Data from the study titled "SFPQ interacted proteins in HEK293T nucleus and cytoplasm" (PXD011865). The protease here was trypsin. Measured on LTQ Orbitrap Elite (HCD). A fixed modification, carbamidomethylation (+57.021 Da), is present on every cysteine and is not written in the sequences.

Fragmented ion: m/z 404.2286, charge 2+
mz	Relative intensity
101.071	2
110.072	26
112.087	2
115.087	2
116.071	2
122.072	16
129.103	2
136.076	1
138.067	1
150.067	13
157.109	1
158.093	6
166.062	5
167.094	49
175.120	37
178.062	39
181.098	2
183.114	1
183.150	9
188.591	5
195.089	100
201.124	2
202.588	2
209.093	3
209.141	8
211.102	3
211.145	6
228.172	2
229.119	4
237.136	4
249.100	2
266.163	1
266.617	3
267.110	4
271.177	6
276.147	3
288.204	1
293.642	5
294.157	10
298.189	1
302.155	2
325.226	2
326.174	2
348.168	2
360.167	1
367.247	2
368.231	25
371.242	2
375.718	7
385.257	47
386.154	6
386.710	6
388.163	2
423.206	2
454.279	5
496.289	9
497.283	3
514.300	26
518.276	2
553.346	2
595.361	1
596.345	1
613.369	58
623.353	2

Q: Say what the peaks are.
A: y(1) at 175.120 | y(2) at 288.204 | y(3) at 385.257 | y(4) at 514.300 | y(5) at 613.369 | y(6)++ at 375.718 | b(2) at 195.089 | b(3) at 294.157 | y(1)-H2O at 157.109 | y(1)-NH3 at 158.093 | y(2)-NH3 at 271.177 | y(3)-H2O at 367.247 | y(3)-NH3 at 368.231 | y(4)-H2O at 496.289 | y(5)-NH3 at 596.345 | b(3)-H2O at 276.147 | a(2) at 167.094 | a(3) at 266.163 | PI-CO internal at 183.150 | VQ[+0.9840]-CO internal at 201.124 | HV-CO internal at 209.141 | PI internal at 211.145 | VQ[+0.9840] internal at 229.119 | HV internal at 237.136 | VQ[+0.9840]P internal at 326.174 | imm. H at 110.072 | imm. R-NH3 at 112.087

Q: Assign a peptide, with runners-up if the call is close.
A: GHVQ[+0.9840]PIR
Confidence: secure

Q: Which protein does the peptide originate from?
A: Putative ribosomal protein eS26-like (RPS26P11, Q5JNZ5), residues 16 to 22 (not unique: other genes encoding it, 1).

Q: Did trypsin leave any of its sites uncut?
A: There are none.

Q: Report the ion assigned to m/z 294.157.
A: That peak, m/z 294.157, is b(3): the first 3 residues (GHV), charge 1+.

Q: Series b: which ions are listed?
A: b2 and b3.